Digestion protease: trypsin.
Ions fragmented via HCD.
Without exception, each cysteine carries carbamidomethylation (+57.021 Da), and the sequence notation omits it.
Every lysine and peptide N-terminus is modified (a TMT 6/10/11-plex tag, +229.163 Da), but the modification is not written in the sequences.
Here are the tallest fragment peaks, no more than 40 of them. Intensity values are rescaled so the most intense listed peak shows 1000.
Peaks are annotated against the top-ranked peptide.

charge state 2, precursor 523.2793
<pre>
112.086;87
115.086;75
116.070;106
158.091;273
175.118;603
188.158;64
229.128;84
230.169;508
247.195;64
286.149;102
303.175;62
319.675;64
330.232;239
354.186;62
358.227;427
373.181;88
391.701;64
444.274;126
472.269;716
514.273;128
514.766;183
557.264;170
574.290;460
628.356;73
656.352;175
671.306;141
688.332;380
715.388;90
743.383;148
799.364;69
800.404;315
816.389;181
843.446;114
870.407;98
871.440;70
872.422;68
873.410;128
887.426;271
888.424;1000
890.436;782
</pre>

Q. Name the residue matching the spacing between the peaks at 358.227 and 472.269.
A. With a residue mass of 114.043, asparagine (N) matches the gap of 114.042.

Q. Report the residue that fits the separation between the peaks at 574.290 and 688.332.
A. The distance between the peaks is 114.042, which fits the residue mass of asparagine (N), 114.043.

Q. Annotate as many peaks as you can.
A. 112.09 (immonium R-NH3), 158.09 (y1-NH3), 175.12 (y1), 229.13 (y2-NH3), 230.17 (cleaved tag), 286.15 (y3-NH3), 303.18 (y3), 330.23 (a1), 358.23 (b1), 373.18 (y4-NH3), 444.27 (a2), 472.27 (b2), 514.27 (p-H2O++), 514.77 (p-NH3++), 557.26 (y6-NH3), 574.29 (y6), 628.36 (a4), 656.35 (b4), 671.31 (y7-NH3), 688.33 (y7), 715.39 (a5), 743.38 (b5), 800.40 (b6), 843.45 (a7), 871.44 (b7)

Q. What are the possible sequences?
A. QNPSSGAR
Reliability: 99%
Lower-ranked matches: nothing close

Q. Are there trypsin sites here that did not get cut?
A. No.